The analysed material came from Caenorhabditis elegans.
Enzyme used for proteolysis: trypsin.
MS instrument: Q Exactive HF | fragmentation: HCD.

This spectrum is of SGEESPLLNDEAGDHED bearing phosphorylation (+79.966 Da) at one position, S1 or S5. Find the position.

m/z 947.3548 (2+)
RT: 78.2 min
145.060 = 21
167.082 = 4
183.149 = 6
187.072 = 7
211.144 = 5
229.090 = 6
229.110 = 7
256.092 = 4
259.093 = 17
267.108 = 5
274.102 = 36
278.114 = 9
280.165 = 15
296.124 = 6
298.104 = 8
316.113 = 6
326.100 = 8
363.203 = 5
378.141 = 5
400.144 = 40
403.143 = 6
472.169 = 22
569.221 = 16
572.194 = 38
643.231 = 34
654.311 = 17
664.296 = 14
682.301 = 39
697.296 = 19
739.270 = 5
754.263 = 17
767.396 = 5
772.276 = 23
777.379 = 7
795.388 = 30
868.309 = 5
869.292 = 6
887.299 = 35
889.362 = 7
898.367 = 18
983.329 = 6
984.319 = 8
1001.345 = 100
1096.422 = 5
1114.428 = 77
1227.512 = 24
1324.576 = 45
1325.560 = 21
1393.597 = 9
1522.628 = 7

Ion evidence (b2 at 145.060, b3 at 274.102 and b4 at 403.143) fits S5, not S1. With the modification at S5, the peptide reads SGEES[+79.9663]PLLNDEAGDHED.

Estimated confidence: very high
Annotation:
y3: 400.144
y5: 572.194
y6: 643.231
y7: 772.276
y8: 887.299
y9: 1001.345
y10: 1114.428
y11: 1227.512
y12: 1324.576
b2: 145.060
b3: 274.102
b4: 403.143
y7-H2O: 754.263
y8-H2O: 869.292
y9-H2O: 983.329
y9-NH3: 984.319
y10-H2O: 1096.422
y13-H3PO4: 1393.597
y13-H3PO4++: 697.296
y14-H3PO4: 1522.628
b3-H2O: 256.092
b5-H3PO4: 472.169
b6-H3PO4: 569.221
b7-H3PO4: 682.301
b8-H3PO4: 795.388
p-H3PO4++: 898.367
int(PL-CO): 183.149
int(GE): 187.072
int(PL): 211.144
int(EE): 259.093
int(HE): 267.108
int(GEE-H2O): 298.104
int(GEE): 316.113
int(S[+79.9663]PL): 378.141